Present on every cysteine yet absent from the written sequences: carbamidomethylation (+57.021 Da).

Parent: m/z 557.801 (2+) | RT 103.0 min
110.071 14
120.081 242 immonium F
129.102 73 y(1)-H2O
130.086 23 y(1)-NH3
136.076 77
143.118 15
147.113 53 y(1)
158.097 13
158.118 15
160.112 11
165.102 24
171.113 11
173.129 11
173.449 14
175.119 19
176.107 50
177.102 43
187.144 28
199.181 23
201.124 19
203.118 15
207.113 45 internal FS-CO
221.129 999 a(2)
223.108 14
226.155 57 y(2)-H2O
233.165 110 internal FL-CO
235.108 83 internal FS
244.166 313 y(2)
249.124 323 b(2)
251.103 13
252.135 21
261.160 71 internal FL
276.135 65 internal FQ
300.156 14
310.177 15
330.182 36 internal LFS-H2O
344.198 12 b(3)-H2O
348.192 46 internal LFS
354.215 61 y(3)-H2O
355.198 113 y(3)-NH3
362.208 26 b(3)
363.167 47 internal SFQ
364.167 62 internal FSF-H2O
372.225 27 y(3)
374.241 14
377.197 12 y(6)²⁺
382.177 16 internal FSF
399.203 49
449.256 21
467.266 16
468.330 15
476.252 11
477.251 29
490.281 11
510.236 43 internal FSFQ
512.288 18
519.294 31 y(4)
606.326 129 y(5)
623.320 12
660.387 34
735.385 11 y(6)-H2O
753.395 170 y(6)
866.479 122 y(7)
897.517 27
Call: TFLFSFQPK - 0.99
PTMs: none | Molecular formula: C56H79N11O13 | Calculated monoisotopic mass: 1113.5859 Da | Backbone bonds with an ion: 7 of 8 | Organism: Fusobacterium nucleatum | Measured neutral mass: 1113.587 Da | Residues whose order the peaks leave open: T1-F2

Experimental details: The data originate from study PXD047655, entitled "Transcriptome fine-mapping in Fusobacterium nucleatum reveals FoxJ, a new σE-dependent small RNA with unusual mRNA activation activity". Taxon: Fusobacterium nucleatum subsp. nucleatum ATCC 23726. Experimental condition: strain: ATCC 23726; material: cells; genome: NZ_CP028109.1. The proteins underwent trypsin digestion. Precursors were fragmented using HCD; instrument: Orbitrap Fusion.